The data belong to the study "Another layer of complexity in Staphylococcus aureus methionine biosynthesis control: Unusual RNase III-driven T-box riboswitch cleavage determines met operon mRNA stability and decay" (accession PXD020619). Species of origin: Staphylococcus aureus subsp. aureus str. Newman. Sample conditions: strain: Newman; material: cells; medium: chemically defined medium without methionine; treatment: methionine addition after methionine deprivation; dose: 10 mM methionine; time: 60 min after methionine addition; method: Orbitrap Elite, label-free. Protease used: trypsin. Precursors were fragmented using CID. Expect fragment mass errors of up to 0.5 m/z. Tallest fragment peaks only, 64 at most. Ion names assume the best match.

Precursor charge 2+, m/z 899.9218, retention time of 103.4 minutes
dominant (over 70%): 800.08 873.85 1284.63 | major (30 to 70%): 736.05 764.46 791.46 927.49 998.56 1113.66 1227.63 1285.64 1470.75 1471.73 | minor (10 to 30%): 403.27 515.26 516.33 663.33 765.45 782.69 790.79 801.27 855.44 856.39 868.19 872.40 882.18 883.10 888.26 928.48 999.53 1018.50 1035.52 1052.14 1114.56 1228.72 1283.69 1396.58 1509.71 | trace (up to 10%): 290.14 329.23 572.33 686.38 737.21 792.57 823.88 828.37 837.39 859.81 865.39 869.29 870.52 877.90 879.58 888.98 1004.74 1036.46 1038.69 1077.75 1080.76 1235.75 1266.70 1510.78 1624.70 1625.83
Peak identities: 290.14 y(2) +DR; 403.27 y(3) +L; 516.33 y(4) +I; 663.33 y(5) +M(ox); 764.46 y(6) +T; 927.49 y(7) +Y; 998.56 y(8) +A; 1113.66 y(9) +D; 1227.63 y(10) +N; 1284.63 y(11) +G; 1470.75 y(12) +W; 736.05 y(12)++; 800.08 y(13)++ +Q; 329.23 b(3) +SLQ; 515.26 b(4) +W; 572.33 b(5) +G; 686.38 b(6) +N; 872.40 b(8) +DA; 1035.52 b(9) +Y; 1283.69 b(11) +TM(ox); 1396.58 b(12) +I; 1509.71 b(13) +L; 1624.70 b(14) +D; 1266.70 y(11)-H2O; 855.44 b(8)-NH3; 1018.50 b(9)-NH3; 765.45 y(6) isotope; 928.48 y(7) isotope; 999.53 y(8) isotope; 1036.46 b(9) isotope; 1114.56 y(9) isotope; 1228.72 y(10) isotope; 1285.64 y(11) isotope; 1471.73 y(12) isotope; 1510.78 b(13) isotope; 1625.83 b(14) isotope
Peptide call: SLQWGNDAYTM(ox)ILDR
How sure: firm
PTMs: oxidation on M11 | Chemical formula: C78H119N21O26S | Intensity explained: 68% | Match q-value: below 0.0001 | Observed mass: 1797.829 Da | Order not shown by the fragments: S1-L2